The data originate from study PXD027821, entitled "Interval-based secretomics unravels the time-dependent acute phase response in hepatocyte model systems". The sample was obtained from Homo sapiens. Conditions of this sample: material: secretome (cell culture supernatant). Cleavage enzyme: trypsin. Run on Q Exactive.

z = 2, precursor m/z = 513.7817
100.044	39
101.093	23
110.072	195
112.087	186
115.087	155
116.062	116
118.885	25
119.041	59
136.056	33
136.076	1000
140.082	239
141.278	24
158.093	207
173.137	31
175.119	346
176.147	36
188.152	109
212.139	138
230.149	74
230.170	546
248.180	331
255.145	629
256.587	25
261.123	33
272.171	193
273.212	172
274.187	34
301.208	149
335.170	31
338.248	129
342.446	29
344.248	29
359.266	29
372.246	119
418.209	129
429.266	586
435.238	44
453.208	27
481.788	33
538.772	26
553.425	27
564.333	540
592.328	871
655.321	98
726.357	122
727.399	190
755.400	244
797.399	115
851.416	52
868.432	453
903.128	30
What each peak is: 175.119 y1 +R; 272.171 y2 +P; 435.238 y3 +Y; 655.321 y5 +GY; 726.357 y6 +A; 301.208 b1 +(tmt)-A; 372.246 b2 +A; 429.266 b3 +G; 592.328 b4 +Y; 755.400 b5 +Y; 158.093 y1-NH3; 255.145 y2-NH3; 418.209 y3-NH3; 273.212 a1; 344.248 a2; 564.333 a4; 727.399 a5; 261.123 int YP; 112.087 immonium R-NH3; 136.076 immonium Y; 230.170 whole tag
Top candidate: (tmt)-AAGYYPR
Confidence: 99%
Mods: a TMT 6/10/11-plex tag on the N-terminus; Elemental formula: C45[13C]4H72N11[15N]O12; Error: -0.8 ppm; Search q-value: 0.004; From protein: Reelin (RELN, P78509); Location: 26-32; Protein's organism: Homo sapiens; Measured neutral mass: 1025.549 Da; Specificity: one end was not made by the enzyme; Stretches of unproven order: none